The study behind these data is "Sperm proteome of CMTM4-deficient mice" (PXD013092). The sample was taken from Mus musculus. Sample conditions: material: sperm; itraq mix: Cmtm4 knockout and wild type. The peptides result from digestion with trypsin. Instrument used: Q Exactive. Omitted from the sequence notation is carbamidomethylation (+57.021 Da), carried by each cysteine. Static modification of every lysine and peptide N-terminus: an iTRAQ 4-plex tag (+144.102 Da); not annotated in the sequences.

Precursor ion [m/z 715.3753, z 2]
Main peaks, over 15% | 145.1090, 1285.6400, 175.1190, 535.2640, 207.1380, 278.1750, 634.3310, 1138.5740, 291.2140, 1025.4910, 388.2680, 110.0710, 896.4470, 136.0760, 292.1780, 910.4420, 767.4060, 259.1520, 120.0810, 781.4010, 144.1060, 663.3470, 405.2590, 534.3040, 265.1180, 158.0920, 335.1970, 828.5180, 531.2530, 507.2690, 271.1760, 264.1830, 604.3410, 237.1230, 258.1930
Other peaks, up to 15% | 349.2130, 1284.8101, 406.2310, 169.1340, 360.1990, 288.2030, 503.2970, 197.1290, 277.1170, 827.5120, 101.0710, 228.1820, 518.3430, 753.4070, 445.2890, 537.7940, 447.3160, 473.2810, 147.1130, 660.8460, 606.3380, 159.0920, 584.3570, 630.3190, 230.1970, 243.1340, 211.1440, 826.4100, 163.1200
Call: FLEEYTSQLR (0.99)
Chemical formula: C62[13C]3H100N15[15N]O20
Theoretical neutral mass: 1428.7371 Da
Intensity explained: 39%
Cleavages seen: 8 of 9
Protein match: WASH complex subunit 4 (Washc4, Q3UMB9)
Location: 34-43
Organism: Mus musculus
Observed mass: 1428.736 Da
Order not shown by the fragments: S7-Q8
Fragment annotation: 101.0710 (imm Q), 120.0810 (imm F), 136.0760 (imm Y), 145.1090 (intact tag), 158.0920 (y1-NH3), 175.1190 (y1), 264.1830 (a1), 271.1760 (y2-NH3), 288.2030 (y2), 292.1780 (b1), 405.2590 (b2), 503.2970 (y4), 534.3040 (b3), 604.3410 (y5), 663.3470 (b4), 767.4060 (y6), 826.4100 (b5), 896.4470 (y7), 1025.4910 (y8), 1138.5740 (y9)